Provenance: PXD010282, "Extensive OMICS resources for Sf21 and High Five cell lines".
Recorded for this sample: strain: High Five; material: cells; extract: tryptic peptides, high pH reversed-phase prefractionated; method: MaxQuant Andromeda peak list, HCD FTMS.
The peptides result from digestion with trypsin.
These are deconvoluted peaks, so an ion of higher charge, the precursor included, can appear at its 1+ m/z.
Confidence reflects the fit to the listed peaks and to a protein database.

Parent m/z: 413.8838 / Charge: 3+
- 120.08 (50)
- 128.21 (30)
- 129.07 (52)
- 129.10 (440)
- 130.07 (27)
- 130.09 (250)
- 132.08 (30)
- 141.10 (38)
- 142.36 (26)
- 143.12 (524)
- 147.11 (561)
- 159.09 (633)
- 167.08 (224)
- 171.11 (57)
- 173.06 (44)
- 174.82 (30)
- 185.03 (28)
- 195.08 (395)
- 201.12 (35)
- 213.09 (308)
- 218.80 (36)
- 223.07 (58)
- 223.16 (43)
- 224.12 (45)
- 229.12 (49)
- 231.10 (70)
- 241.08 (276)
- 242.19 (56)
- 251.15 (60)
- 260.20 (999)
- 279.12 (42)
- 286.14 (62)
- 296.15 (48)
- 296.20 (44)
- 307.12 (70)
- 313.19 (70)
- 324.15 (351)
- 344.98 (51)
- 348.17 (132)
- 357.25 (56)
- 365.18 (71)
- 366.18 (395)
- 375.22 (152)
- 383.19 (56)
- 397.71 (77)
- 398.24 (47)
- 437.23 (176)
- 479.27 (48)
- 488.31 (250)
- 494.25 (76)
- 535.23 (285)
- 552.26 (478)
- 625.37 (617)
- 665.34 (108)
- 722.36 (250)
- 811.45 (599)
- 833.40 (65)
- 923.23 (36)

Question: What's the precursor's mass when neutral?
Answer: 1238.630 Da, obtained as 3 × (m/z − 1.00728).

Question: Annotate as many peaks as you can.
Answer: y1 +K 147.11, y2 +L 260.20, y3 +D 375.22, y4 +I 488.31, y5 +H 625.37, y5(2+) 313.19, y6 +W 811.45, y1-18 129.10, y1-17 130.09, y2-18 242.19, y6-17(2+) 397.71, b2-18 241.08, a2 231.10, internal GI-28 143.12, internal GI 171.11, internal ID-28 201.12, internal HI-28 223.16, internal ID 229.12, internal HI 251.15, internal WH-28 296.15, internal WH 324.15, internal HID 366.18, internal IWH 437.23, internal HIDL 479.27, internal GIWH 494.25, internal WHID 552.26, imm W 159.09

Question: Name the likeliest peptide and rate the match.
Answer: EEGIWHIDLK
Reliability: high
Other contenders: none

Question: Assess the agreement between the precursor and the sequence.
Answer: Using the theoretical m/z of 413.8838, one obtains an error of 0.0 ppm.